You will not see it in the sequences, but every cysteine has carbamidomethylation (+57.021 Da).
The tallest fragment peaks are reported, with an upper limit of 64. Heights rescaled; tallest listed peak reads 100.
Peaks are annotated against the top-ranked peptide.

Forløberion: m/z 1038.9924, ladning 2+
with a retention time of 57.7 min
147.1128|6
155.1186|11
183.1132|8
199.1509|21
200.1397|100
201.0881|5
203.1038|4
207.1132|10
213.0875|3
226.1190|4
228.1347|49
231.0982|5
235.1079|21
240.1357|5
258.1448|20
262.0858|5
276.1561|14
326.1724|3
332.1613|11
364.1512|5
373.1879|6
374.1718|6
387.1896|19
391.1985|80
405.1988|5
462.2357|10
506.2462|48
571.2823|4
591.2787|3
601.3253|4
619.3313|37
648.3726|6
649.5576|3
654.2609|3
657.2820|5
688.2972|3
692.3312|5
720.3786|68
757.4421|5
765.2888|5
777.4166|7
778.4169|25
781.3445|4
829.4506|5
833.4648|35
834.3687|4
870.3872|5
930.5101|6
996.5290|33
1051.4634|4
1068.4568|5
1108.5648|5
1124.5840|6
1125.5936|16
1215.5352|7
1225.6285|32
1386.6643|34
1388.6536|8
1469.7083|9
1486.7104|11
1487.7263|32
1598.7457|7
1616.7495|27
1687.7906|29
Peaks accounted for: 147.1128: y1 +K | 276.1561: y2 +E | 405.1988: y3 +E | 506.2462: y4 +T | 619.3313: y5 +L | 720.3786: y6 +T | 833.4648: y7 +L | 996.5290: y8 +Y | 1124.5840: y9 +Q | 1225.6285: y10 +T | 1486.7104: y12 +TC | 228.1347: b2 +NL | 391.1985: b3 +Y | 462.2357: b4 +A | 591.2787: b5 +E | 692.3312: b6 +T | 258.1448: y2-H2O | 387.1896: y3-H2O | 601.3253: y5-H2O | 373.1879: b3-H2O | 374.1718: b3-NH3 | 200.1397: a2 | 201.0881: internal AE | 203.1038: internal ET-CO | 207.1132: internal YA-CO | 213.0875: internal ET-H2O | 231.0982: internal ET | 235.1079: internal YA | 262.0858: internal TC | 364.1512: internal YAE
Possible sequences: {"NLYAETCTQYLTLTEEK": "near certain"}
Molecular formula: C90H141N21O33S
Monoisotopic mass: 2075.9721 Da
Backbone bonds with an ion: 15 of 16
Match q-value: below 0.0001
Source protein: D-stereospecific phenylhydantoinase (hyuA, A0A0B7GRA5)
Position in protein: 261-277

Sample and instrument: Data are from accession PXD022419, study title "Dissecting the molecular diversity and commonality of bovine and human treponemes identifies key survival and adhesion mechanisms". Sample details: organism: Treponema phagedenis; material: cell pellet. The protease used was trypsin. Acquisition was done on Q Exactive.